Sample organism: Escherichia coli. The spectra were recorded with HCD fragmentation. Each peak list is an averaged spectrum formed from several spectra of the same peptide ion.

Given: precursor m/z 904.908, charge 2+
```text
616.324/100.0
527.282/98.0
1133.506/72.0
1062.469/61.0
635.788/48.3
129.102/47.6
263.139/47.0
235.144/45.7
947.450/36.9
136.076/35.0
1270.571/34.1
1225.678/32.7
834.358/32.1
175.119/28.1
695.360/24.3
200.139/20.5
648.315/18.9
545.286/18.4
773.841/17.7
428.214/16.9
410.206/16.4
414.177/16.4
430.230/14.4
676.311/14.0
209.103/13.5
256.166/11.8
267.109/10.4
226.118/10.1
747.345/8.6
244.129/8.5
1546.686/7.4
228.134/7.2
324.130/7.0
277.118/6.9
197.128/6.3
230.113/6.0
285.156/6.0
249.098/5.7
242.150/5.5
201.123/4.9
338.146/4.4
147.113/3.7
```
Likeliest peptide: YVFEHADICDAPAMAR (confidence 0.99)
PTMs: none; Molecular formula: C79H117N21O24S2; Intensity explained: 69%; Bond coverage: 10 of 15; Source protein: dTDP-glucose 4,6-dehydratase 1 (rfbB, P37759); Protein positions: 52-67; Species: Escherichia coli
Peak assignments: y1 175.119 | y5 545.286 | y6 616.324 | y8 834.358 | y9 947.450 | y10 1062.469 | y11 1133.506 | y12 1270.571 | y12 2+ 635.788 | y14 1546.686 | y14 2+ 773.841 | b2 263.139 | b3 410.206 | b5 676.311 | b6 747.345 | a2 235.144 | a5 648.315 | internal-HA 209.103 | internal-EH-H2O 249.098 | internal-EH 267.109 | internal-FE 277.118 | internal-HAD 324.130 | internal-EHA 338.146 | internal-FEH 414.177 | Y immonium 136.076